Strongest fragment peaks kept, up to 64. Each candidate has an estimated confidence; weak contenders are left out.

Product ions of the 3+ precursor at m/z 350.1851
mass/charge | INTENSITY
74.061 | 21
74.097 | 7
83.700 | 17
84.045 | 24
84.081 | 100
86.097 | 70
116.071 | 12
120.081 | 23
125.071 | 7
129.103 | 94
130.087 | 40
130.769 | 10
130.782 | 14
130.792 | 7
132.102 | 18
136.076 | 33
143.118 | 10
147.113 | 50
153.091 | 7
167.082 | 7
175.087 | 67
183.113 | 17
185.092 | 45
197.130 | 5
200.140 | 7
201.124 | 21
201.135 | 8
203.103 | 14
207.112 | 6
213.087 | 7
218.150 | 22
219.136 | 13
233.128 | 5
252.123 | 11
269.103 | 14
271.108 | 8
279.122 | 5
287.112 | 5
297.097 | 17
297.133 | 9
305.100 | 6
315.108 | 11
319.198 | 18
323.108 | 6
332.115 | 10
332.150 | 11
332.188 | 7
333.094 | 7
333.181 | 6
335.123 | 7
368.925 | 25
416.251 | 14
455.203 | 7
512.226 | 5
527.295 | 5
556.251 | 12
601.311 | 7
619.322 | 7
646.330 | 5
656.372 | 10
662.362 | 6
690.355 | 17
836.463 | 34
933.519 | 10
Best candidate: DPYRTPTAK 99%
Elemental formula: C46H73N13O15 | Calculated mass: 1047.5349 Da | Intensity explained: 47% | Backbone bonds with an ion: 6 of 8 | Source protein: Mitochondrial import inner membrane translocase subunit Tim22 (TIMM22, Q9Y584) | Species: Homo sapiens
Labelled peaks: 74.061 -> y(1)++, 84.081 -> Imm-K-NH3, 129.103 -> y(1)-H2O, 130.087 -> y(1)-NH3, 136.076 -> Imm-Y, 147.113 -> y(1), 185.092 -> a(2), 200.140 -> y(2)-H2O, 201.124 -> y(2)-NH3, 213.087 -> b(2), 218.150 -> y(2), 319.198 -> y(3), 416.251 -> y(4), 656.372 -> y(6)-NH3, 836.463 -> y(7), 933.519 -> y(8)

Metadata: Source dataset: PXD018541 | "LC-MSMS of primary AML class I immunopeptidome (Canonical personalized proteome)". Origin (species): Homo sapiens. Sample details: material: leukemic blasts; clinical group: acute myeloid leukemia; extract: MHC class I peptides. Digestion: none; peptides measured without protease treatment. The data come from Q Exactive HF.